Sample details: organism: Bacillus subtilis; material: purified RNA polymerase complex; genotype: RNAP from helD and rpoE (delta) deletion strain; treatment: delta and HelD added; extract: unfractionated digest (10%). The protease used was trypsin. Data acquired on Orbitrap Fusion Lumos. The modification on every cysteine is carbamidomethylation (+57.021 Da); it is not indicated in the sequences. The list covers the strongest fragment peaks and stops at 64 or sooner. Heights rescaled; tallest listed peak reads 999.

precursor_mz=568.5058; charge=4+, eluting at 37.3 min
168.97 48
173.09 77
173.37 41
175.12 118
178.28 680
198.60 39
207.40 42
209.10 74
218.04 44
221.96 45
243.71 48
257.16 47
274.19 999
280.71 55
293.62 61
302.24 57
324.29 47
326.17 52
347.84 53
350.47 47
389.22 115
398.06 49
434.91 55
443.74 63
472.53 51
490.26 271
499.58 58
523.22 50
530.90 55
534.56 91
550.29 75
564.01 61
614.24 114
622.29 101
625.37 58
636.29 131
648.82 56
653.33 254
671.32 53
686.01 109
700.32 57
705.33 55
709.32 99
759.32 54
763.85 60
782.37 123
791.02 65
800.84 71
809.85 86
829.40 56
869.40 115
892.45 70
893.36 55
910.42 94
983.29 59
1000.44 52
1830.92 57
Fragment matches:
m/z 175.12: y1 +R
m/z 274.19: y2 +V
m/z 389.22: y3 +D
m/z 490.26: y4 +T
m/z 653.33: y5 +Y
m/z 782.37: y6 +E
m/z 869.40: y7 +S
m/z 1000.44: y8 +M
m/z 829.40: y14++
m/z 700.32: y17+++ +H[+15.9949]QC
m/z 173.09: b2 +TA
m/z 614.24: b5 +H[+15.9949]QC
m/z 636.29: b11++
m/z 809.85: b14++ +MSE
m/z 257.16: y2-NH3
m/z 763.85: y13-H2O++
m/z 800.84: b14-H2O++
m/z 564.01: p-H2O++++
m/z 209.10: int(AH)
Leading candidate: TAH[+15.9949]QCIQAHAHMSEYTDVR
Confidence: 70%
Alternatives: TAHQCIQAHAHM[+15.9949]SEYTDVR (15%); TAHQCIQAH[+15.9949]AHMSEYTDVR (5%); TAHQCIQAHAH[+15.9949]MSEYTDVR (5%)
Positional isomers that this scan does not fully resolve.